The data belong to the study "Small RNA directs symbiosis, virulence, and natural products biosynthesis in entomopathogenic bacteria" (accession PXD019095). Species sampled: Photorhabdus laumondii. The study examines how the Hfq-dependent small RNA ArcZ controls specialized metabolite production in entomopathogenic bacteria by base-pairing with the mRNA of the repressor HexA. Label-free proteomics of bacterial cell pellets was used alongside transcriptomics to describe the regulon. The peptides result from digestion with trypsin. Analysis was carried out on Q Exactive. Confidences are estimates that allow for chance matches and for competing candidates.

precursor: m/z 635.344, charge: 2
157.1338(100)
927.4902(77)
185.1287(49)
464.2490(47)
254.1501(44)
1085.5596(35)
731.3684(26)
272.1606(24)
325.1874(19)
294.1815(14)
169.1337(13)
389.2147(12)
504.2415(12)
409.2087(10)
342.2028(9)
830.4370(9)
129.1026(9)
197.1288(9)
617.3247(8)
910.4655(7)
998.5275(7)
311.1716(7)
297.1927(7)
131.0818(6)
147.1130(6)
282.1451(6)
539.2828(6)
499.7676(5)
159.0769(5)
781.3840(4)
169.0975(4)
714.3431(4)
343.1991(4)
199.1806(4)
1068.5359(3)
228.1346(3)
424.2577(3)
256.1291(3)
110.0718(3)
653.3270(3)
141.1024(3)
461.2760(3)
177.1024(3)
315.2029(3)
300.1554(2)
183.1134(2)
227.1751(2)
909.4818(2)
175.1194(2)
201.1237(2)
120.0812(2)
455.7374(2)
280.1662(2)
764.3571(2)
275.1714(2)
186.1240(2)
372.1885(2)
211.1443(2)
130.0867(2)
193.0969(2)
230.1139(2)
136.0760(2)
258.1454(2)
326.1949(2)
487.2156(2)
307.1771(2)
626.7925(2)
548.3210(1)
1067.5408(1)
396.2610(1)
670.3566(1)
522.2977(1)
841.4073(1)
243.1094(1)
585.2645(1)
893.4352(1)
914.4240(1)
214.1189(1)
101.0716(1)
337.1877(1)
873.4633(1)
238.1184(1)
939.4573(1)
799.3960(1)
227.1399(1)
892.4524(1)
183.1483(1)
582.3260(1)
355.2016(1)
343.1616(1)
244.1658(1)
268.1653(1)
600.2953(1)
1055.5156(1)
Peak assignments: 147.1130 y1 | 275.1714 y2 | 389.2147 y3 | 504.2415 y4 | 617.3247 y5 | 731.3684 y6 | 830.4370 y7 | 927.4902 y8 | 464.2490 y8 2+ | 998.5275 y9 | 499.7676 y9 2+ | 1085.5596 y10 | 185.1287 b2 | 272.1606 b3 | 343.1991 b4 | 129.1026 y1-H2O | 130.0867 y1-NH3 | 258.1454 y2-NH3 | 372.1885 y3-NH3 | 487.2156 y4-NH3 | 600.2953 y5-NH3 | 714.3431 y6-NH3 | 909.4818 y8-H2O | 910.4655 y8-NH3 | 455.7374 y8-NH3 2+ | 1067.5408 y10-H2O | 1068.5359 y10-NH3 | 254.1501 b3-H2O | 325.1874 b4-H2O | 157.1338 a2 | 244.1658 a3 | 315.2029 a4 | 131.0818 internal SA-CO | 141.1024 internal AP-CO | 159.0769 internal SA | 169.0975 internal AP | 169.1337 internal PV-CO | 183.1134 internal IS-H2O | 186.1240 internal VN-CO | 197.1288 internal PV | 201.1237 internal IS | 214.1189 internal VN | 228.1346 internal NL | 238.1184 internal SAP-H2O | 243.1094 internal NQ | 256.1291 internal SAP | 268.1653 internal APV | 311.1716 internal PVN | 343.1616 internal NLD | 355.2016 internal SAPV | 424.2577 internal PVNL | 539.2828 internal PVNLD | 653.3270 internal PVNLDN | 101.0716 Q immonium | 326.1949 b4-H2O iso1
Putative IDs:
1. AISAPVNLDNQK (prob. 99%)
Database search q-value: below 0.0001
Protein: Aconitate hydratase (acnA, Q7N4B7)
Residues: 408-419
Protein's organism: Photorhabdus laumondii
Measured neutral mass: 1268.673 Da
Order not fixed by the main ion series: A1-I2